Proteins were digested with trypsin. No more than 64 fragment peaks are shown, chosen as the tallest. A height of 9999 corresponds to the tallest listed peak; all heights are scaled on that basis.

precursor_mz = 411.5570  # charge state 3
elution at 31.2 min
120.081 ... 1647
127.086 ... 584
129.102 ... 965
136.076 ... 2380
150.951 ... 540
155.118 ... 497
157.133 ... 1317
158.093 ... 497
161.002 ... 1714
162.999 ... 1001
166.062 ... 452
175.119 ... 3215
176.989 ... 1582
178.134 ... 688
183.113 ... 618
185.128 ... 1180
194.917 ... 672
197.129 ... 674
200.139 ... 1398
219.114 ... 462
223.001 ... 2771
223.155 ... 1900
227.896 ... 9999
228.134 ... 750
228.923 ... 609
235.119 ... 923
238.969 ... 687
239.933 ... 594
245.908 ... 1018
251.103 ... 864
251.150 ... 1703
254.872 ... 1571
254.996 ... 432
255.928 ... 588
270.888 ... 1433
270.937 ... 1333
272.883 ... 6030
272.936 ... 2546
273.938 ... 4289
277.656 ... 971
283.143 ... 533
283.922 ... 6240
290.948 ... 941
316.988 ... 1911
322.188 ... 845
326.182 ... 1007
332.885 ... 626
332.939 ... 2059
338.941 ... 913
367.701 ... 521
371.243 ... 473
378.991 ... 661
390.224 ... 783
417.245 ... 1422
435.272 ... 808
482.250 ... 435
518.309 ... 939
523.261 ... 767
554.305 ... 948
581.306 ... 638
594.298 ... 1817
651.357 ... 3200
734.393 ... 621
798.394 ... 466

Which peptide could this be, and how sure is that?
HLAIM[+15.9949]PHIER (firm)

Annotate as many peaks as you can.
175.119 y1, 417.245 y3, 554.305 y4, 277.656 y4^2, 651.357 y5, 326.182 y5^2, 798.394 y6, 251.150 b2, 322.188 b3, 435.272 b4, 158.093 y1-NH3, 734.393 y6-CH4SO, 518.309 b5-CH4SO, 223.155 a2, 390.224 precursor-CH4SO^3

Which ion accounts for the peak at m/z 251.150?
The signal at m/z 251.150 is annotated b2: the first 2 residues (HL), charge 1+.

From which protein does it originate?
Phosphoribosylformylglycinamidine synthase (purL, A0A918UVR8, Echinicola pacifica), residues 1182 to 1191; number of other genes with the same peptide: 1.